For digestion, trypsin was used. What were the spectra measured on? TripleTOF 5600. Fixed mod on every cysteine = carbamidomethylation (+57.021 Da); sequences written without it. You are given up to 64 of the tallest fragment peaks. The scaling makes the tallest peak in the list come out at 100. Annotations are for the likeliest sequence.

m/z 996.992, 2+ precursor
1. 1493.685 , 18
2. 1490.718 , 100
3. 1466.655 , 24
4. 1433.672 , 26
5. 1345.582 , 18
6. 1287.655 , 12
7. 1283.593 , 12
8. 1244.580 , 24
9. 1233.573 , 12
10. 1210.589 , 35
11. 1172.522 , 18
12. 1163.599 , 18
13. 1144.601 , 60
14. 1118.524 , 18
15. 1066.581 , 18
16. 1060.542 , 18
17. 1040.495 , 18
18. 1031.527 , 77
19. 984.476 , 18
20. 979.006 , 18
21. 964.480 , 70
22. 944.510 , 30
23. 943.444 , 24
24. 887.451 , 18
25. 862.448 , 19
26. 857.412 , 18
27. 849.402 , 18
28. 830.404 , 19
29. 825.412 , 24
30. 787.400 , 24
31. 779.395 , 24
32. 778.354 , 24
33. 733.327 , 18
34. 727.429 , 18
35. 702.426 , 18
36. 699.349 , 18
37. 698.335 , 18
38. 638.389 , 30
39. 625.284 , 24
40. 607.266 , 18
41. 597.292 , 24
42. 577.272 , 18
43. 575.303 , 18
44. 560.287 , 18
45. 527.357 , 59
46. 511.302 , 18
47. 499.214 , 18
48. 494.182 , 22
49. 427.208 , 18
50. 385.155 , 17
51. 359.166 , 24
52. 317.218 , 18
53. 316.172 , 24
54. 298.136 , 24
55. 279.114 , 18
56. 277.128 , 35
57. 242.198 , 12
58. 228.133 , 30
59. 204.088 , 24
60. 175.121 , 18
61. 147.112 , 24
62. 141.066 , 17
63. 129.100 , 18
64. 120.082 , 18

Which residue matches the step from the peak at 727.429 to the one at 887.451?
The peaks are 160.022 apart, matching cysteine (C) with carbamidomethylation with residue mass 160.031.

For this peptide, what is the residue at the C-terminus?
K = lysine.

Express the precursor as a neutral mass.
Computed: 1991.969 Da. Method: (m/z − 1.00728) × 2.

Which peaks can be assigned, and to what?
147.112 → y1 +K
317.218 → y3 +GL
527.357 → y5 +PL
727.429 → y7 +AE
887.451 → y8 +C
1031.527 → y10 +SG
1144.601 → y11 +L
1433.672 → y13 +CE
1490.718 → y14 +G
1466.655 → b13
638.389 → y6-H2O
120.082 → imm F

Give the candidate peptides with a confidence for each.
1. FELLGCELSGCAEPLGLK (prob. 0.99)

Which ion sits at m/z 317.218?
At m/z 317.218: y3, corresponding to the last 3 residues (GLK), charge 1+.

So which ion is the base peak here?
For m/z 1490.718, the assignment is y14: the last 14 residues (GCELSGCAEPLGLK), charge 1+.